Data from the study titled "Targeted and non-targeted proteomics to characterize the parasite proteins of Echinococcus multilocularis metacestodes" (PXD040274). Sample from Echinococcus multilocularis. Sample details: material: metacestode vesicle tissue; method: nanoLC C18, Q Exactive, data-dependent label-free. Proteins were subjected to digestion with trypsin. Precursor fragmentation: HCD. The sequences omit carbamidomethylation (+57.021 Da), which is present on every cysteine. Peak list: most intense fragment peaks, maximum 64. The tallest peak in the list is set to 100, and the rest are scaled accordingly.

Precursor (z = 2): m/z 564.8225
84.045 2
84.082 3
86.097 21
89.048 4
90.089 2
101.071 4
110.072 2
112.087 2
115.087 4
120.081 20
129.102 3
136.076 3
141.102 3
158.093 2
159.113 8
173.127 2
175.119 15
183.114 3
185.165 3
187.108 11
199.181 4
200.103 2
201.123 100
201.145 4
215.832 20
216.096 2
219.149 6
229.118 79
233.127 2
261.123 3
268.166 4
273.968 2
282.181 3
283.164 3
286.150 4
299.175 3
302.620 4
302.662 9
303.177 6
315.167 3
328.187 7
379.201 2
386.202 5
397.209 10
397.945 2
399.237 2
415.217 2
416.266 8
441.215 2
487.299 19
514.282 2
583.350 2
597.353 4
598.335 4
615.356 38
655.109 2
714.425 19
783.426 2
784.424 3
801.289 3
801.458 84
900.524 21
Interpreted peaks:
84.045 imm. Q-NH3
86.097 imm. L/I
101.071 imm. Q
112.087 imm. R-NH3
158.093 y1-NH3
159.113 internal-VS-CO
175.119 y1
187.108 internal-VS
200.103 internal-QA
201.123 a2
229.118 b2
286.150 y2-NH3
303.177 y2
315.167 internal-SVQ
328.187 b3
386.202 internal-SVQA
397.209 b4-H2O
399.237 y3-NH3
415.217 b4
487.299 y4
514.282 b5
598.335 y5-NH3
615.356 y5
714.425 y6
784.424 y7-NH3
801.458 y7
900.524 y8
Best hit: DLVSVQALQR [0.99]
PTMs: none
Error: +0.5 ppm
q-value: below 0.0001
Source protein: Spectrin alpha actinin (EmuJ_000151600, A0A087VZH0)
Position in protein: 302-311
Protein's organism: Echinococcus multilocularis
Observed mass: 1127.630 Da
Order taken from the database: D1-L2, A7-L8